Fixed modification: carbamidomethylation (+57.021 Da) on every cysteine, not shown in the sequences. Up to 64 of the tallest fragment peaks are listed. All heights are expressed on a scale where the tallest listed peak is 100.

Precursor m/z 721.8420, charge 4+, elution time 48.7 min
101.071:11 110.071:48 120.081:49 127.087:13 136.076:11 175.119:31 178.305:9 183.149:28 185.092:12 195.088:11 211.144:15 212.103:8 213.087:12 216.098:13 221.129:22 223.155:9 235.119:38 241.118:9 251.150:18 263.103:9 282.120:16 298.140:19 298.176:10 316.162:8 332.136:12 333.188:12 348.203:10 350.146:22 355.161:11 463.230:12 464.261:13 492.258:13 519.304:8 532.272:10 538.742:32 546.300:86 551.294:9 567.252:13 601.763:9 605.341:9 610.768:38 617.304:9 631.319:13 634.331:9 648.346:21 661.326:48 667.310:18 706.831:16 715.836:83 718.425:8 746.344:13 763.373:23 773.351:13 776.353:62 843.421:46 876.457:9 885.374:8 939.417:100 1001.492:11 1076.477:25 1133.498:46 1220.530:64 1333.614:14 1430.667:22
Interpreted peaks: no assignments
Sequence: unidentified

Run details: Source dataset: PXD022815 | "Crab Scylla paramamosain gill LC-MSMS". The analysed material came from Scylla paramamosain. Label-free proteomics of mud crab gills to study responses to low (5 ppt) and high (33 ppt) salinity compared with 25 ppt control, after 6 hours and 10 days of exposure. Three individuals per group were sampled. The proteins were cleaved with trypsin. Which instrument and fragmentation? Orbitrap Fusion Lumos and HCD.